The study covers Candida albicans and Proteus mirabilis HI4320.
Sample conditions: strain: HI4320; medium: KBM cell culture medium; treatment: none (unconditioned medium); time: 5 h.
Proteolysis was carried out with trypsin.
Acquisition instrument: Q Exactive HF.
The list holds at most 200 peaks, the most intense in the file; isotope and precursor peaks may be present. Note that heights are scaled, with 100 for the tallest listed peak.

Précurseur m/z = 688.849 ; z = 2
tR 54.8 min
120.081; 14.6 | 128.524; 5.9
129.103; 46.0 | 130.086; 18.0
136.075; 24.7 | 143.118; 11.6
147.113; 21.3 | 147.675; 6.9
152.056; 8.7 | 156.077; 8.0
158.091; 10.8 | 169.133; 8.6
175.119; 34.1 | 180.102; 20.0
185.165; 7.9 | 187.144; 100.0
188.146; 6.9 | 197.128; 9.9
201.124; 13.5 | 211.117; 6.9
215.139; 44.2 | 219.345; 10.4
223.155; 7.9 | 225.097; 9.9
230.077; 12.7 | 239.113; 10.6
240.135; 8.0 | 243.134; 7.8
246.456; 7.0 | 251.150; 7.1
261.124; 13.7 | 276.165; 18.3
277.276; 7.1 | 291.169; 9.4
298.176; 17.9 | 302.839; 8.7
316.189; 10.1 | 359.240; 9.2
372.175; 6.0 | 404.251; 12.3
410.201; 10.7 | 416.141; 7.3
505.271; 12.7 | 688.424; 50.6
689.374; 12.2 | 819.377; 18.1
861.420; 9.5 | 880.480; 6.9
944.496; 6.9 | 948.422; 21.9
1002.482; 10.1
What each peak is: 147.11 = y1 +K, 291.17 = y3 +GS, 404.25 = y4 +L, 819.38 = y8, 410.20 = y8(2+), 948.42 = y9 +E, 215.14 = b2 +TL, 316.19 = b3 +T, 129.10 = y1-H2O, 130.09 = y1-NH3, 197.13 = b2-H2O, 298.18 = b3-H2O, 187.14 = a2, 230.08 = int DN, 243.13 = int LE, 416.14 = int ADND, 188.15 = a2+i
Call: TLTLEADNDLGSK
Probability: 99%
Runners-up: -
Mods: none; Chemical formula: C57H97N15O24; Intensity explained: 47%; Bond coverage: 7 of 12; Source protein: N-acetyl-D-glucosamine kinase (PMI3095, B4F0Q9); Residues: 45-57; Organism: Proteus mirabilis; Measured neutral mass: 1375.683 Da; Stretches of unproven order: T1-L2, A6-D9, G11-S12